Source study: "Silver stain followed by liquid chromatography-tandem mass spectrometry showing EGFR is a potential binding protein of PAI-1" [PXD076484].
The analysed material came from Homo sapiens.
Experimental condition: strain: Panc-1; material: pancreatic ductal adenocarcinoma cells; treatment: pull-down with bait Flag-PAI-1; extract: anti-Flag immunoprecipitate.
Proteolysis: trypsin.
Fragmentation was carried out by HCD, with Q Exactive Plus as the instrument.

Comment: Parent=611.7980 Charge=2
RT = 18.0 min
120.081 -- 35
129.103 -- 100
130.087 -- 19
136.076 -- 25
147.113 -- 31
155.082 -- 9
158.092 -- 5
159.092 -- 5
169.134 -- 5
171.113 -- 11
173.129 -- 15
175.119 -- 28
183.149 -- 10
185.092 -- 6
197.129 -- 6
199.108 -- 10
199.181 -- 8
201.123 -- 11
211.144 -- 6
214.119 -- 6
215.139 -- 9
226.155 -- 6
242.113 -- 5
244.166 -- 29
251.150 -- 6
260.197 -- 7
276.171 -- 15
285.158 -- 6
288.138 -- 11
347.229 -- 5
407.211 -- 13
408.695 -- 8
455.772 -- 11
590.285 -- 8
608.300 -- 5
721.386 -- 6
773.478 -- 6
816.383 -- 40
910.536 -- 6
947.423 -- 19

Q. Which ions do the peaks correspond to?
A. [(175.12, "y1"), (590.29, "y4"), (816.38, "y6"), (408.70, "y6^2+"), (947.42, "y7"), (276.17, "b2"), (407.21, "b3"), (158.09, "y1-NH3"), (120.08, "F immonium")]

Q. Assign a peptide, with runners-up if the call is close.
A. FKMPEMHFR
Certainty: 98%